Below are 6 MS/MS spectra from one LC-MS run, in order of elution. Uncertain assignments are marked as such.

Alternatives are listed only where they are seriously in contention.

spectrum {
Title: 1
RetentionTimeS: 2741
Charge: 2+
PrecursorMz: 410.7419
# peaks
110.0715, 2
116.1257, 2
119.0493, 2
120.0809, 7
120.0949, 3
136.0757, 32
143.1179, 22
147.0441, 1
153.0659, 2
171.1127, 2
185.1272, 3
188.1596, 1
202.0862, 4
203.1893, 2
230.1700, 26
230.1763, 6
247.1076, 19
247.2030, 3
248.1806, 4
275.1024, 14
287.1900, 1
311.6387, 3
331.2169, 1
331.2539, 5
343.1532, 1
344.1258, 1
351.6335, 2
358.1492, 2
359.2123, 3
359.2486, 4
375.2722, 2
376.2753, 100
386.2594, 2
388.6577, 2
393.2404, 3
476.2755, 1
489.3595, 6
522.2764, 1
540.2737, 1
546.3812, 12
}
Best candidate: unidentified

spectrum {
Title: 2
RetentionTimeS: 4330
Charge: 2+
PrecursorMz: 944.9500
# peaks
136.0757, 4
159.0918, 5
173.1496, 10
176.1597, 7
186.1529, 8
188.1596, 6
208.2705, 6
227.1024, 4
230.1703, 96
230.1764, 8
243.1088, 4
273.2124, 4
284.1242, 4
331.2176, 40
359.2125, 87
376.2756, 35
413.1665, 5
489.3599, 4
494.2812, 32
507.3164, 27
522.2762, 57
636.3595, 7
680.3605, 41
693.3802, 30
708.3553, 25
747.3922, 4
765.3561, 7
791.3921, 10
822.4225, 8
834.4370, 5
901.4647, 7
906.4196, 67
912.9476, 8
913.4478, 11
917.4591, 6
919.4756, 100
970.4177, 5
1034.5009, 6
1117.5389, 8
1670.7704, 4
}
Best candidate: no confident match

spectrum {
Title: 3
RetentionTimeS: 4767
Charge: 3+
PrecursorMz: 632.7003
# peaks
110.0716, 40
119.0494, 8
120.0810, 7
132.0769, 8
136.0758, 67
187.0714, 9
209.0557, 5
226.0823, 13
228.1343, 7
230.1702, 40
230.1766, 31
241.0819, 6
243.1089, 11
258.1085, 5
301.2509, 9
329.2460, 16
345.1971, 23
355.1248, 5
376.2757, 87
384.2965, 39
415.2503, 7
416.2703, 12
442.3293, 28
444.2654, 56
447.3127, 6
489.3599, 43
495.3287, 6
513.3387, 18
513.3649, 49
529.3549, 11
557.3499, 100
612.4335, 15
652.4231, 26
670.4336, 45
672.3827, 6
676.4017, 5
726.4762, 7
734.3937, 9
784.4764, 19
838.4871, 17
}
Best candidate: unidentified

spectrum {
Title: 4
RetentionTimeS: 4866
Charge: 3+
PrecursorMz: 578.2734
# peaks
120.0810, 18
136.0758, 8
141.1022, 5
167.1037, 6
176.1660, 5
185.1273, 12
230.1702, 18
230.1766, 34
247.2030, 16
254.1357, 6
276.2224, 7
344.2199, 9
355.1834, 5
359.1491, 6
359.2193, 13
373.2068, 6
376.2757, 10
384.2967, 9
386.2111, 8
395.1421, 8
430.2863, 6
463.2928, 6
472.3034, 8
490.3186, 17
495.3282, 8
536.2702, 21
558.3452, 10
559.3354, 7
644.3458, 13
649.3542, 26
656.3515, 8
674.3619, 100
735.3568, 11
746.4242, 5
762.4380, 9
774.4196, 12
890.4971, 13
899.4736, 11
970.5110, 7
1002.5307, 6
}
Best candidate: not identified

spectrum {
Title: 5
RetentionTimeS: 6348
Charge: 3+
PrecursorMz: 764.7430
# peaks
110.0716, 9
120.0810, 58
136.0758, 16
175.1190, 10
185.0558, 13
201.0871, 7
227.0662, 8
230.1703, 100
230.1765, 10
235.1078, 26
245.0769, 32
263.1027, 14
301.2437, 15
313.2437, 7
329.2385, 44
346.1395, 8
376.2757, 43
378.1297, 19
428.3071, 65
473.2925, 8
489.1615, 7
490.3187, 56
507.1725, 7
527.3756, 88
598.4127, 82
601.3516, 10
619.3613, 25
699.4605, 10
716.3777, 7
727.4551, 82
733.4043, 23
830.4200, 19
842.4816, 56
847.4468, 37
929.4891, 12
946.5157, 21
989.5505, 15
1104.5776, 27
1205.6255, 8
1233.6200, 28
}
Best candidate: unknown

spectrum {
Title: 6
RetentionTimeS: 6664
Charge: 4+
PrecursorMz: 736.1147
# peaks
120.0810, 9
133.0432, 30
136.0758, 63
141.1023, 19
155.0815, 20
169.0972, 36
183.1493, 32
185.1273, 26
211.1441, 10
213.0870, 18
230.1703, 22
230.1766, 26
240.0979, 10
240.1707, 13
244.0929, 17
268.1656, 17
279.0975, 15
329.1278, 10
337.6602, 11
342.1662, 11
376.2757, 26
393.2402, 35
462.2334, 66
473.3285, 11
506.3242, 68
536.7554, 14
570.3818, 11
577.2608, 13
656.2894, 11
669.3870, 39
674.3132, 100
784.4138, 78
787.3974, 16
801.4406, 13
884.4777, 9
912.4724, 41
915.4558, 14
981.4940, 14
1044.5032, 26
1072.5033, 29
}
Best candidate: no confident match

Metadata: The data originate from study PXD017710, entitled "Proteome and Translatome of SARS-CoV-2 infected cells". Taxonomy: Homo sapiens. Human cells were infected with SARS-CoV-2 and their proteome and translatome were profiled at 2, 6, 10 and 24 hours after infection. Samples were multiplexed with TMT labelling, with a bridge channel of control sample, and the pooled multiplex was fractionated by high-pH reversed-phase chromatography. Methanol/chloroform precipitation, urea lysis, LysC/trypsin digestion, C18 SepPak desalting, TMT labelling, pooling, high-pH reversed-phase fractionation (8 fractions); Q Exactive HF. Proteolysis: trypsin. Fragmentation by HCD; spectra measured on Q Exactive HF.